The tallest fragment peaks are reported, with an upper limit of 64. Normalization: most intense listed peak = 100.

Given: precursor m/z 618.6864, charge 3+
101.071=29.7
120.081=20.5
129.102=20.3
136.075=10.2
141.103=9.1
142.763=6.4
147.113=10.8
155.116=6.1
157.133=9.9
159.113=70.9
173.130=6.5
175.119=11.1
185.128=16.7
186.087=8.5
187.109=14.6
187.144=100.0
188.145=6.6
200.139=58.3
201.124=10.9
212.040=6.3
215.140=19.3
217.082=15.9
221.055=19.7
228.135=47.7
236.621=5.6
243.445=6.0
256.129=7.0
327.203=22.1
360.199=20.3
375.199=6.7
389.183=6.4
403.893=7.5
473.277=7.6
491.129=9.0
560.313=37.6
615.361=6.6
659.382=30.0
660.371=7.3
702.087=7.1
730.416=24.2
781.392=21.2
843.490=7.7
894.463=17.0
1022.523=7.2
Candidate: NIVLTQSPASLAVSLGQR [99%]
Formula: C80H140N24O26 | Precursor error: +0.2 ppm | Intensity explained: 38% | Bond coverage: 9 of 17 | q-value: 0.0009 | Measured neutral mass: 1853.037 Da | Order taken from the database: N1-I2, L4-S10, G16-Q17
Peak identities: {"101.071": "imm Q", "175.119": "y1", "200.139": "a2", "228.135": "b2", "256.129": "int SPA", "327.203": "b3", "360.199": "y3", "473.277": "y4", "560.313": "y5", "659.382": "y6", "730.416": "y7", "843.490": "y8"}

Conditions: Enzyme used for proteolysis: trypsin. Run on Orbitrap Fusion. Charge deconvolution was applied to those fragments whose charge was readable.